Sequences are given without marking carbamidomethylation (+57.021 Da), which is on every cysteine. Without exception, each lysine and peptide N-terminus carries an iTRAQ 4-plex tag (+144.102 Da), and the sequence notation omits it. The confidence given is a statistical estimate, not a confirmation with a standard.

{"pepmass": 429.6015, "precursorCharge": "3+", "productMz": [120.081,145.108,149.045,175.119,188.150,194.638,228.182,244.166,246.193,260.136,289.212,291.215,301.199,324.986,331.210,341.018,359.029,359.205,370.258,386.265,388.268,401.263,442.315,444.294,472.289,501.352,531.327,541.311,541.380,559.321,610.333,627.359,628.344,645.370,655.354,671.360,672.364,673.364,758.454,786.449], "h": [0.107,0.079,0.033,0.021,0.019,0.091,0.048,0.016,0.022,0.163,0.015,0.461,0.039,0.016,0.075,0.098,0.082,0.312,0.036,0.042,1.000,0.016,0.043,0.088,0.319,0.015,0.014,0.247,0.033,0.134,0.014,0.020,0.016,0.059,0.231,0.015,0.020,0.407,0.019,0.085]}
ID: DVLSNLIPK - 99%
Theoretical neutral mass: 1285.7849 Da
Share of listed intensity explained: 84%
Bonds covered: 8 of 8
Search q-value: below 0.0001
Protein: Citrate synthase, mitochondrial (Cs, Q9CZU6)
Protein's organism: Mus musculus
Marked peaks: 145.108 is tag ion, 194.638 is y2(2+), 260.136 is b1, 291.215 is y1, 331.210 is a2, 359.205 is b2, 370.258 is y2-H2O, 388.268 is y2, 444.294 is a3, 472.289 is b3, 501.352 is y3, 531.327 is a4, 541.311 is b4-H2O, 559.321 is b4, 645.370 is a5, 655.354 is b5-H2O, 673.364 is b5, 758.454 is a6, 786.449 is b6

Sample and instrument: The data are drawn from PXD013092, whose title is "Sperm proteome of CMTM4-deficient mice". The sample was obtained from Mus musculus. Conditions of this sample: material: sperm; itraq mix: Cmtm4 knockout and wild type. The peptides come from proteins digested with trypsin. Instrument | Q Exactive.